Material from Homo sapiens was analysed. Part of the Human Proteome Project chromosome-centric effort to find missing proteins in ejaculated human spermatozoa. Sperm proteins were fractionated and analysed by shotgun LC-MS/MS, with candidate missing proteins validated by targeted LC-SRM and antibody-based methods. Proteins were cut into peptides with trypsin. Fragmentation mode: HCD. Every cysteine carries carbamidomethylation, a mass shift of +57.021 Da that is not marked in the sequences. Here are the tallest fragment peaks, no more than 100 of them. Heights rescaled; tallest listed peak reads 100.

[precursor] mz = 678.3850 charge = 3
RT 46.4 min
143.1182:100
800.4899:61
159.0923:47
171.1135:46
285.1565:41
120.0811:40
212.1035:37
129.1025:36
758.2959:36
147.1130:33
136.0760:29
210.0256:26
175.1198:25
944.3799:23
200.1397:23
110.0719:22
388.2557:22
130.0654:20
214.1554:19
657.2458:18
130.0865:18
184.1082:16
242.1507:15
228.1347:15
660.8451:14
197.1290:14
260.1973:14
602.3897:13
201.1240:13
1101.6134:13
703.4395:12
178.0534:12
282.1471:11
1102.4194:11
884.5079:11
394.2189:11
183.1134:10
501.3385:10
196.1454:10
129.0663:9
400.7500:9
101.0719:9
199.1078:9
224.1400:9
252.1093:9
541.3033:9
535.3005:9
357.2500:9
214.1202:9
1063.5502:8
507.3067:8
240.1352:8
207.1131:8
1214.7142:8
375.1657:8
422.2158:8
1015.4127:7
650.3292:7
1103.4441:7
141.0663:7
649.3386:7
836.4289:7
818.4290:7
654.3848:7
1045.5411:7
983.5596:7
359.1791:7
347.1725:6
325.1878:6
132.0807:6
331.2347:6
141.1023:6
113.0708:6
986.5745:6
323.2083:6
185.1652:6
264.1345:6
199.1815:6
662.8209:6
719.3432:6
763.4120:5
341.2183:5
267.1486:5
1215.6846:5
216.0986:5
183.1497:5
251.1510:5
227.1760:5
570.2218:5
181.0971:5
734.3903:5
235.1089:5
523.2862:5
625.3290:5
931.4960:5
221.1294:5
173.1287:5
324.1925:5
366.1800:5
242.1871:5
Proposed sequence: AVNLGLNHLDSVPTTLGALK
Assignment confidence: very high, 99%
Theoretical neutral mass: 2032.1317 Da
Intensity explained: 38%
Cleavages seen: 12 of 19
Protein: Leucine-rich repeat-containing protein 18 (LRRC18, Q8N456)
Measured neutral mass: 2032.133 Da
Annotated peaks: 147.11 [y1], 260.20 [y2], 331.23 [y3], 388.26 [y4], 501.34 [y5], 602.39 [y6], 703.44 [y7], 800.49 [y8], 400.75 [y8²⁺], 1101.61 [y11], 1214.71 [y12], 171.11 [b2], 285.16 [b3], 129.10 [y1-H2O], 130.09 [y1-NH3], 242.19 [y2-H2O], 267.15 [b3-H2O], 143.12 [a2], 242.15 [int. LGA], 366.18 [int. HLD], 422.22 [int. GLNH], 541.30 [int. PTTLGA], 110.07 [imm H]